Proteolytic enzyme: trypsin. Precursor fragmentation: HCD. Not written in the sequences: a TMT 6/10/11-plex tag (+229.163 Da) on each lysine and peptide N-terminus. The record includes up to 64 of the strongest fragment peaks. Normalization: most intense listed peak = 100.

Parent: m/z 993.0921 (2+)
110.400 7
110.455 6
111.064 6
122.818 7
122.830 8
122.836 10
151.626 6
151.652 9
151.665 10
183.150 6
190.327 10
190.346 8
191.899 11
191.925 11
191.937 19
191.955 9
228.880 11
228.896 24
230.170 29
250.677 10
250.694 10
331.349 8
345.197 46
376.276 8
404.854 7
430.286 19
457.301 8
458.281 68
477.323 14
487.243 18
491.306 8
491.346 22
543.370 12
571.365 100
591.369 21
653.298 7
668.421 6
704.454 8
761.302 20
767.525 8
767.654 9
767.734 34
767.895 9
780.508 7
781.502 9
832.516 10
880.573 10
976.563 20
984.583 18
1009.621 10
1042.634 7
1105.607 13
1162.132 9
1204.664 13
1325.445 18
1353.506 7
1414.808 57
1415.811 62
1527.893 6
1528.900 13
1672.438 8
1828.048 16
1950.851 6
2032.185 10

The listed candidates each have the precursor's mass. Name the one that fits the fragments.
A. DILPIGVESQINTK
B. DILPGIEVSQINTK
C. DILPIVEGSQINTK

C, namely DILPIVEGSQINTK. Matched b and y ions by option: 13 for A, 11 for B and 17 for C.

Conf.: very high
Fragment matches: y1+ 376.276 | y2+ 477.323 | y3+ 591.369 | y4+ 704.454 | y5+ 832.516 | y7+ 976.563 | y8+ 1105.607 | y9+ 1204.664 | y11+ 1414.808 | y12+ 1527.893 | b1+ 345.197 | b2+ 458.281 | b3+ 571.365 | b4+ 668.421 | b5+ 781.502 | b6+ 880.573 | b7+ 1009.621 | a2+ 430.286 | a3+ 543.370 | prec-NH3++ 984.583 | tag ion 230.170 | y11+ iso1 1415.811